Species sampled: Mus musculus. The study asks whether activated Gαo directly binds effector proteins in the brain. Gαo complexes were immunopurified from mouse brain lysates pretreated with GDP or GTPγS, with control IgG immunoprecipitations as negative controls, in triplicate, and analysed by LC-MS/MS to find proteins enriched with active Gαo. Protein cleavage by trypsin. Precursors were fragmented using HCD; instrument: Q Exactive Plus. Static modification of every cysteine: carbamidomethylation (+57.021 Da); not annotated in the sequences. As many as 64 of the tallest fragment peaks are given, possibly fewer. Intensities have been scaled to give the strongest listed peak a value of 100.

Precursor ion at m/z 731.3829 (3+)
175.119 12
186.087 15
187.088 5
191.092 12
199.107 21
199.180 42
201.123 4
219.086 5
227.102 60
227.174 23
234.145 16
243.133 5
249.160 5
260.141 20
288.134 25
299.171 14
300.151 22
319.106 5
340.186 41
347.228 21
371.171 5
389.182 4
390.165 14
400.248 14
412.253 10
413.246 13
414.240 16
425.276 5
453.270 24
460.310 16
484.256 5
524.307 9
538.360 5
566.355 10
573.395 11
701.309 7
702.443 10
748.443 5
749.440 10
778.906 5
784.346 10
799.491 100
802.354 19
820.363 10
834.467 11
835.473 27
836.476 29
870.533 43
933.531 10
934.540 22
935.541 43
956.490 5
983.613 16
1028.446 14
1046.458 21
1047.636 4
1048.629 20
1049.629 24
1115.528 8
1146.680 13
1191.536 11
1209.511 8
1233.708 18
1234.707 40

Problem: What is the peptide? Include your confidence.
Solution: TWTLCGTPEYLAPEIILSK
Reliability: almost certain, 99%

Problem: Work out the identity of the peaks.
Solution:
m/z 234.145: y2
m/z 347.228: y3
m/z 460.310: y4
m/z 573.395: y5
m/z 702.443: y6
m/z 799.491: y7
m/z 400.248: y7++
m/z 870.533: y8
m/z 983.613: y9
m/z 1146.680: y10
m/z 288.134: b2
m/z 389.182: b3
m/z 820.363: b7
m/z 1046.458: b9
m/z 1209.511: b10
m/z 371.171: b3-H2O
m/z 484.256: b4-H2O
m/z 701.309: b6-H2O
m/z 802.354: b7-H2O
m/z 1028.446: b9-H2O
m/z 260.141: a2
m/z 319.106: int. CGT
m/z 340.186: int. PEI
m/z 390.165: int. PEY
m/z 453.270: int. PEII
m/z 566.355: int. PEIIL

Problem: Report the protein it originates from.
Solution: cAMP-dependent protein kinase catalytic subunit alpha (Prkaca, P05132), residues 196 to 214; the same sequence is also encoded elsewhere (other genes: 1).

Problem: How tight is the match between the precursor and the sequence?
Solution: The m/z calculates to 731.3818, so the error is +1.5 ppm.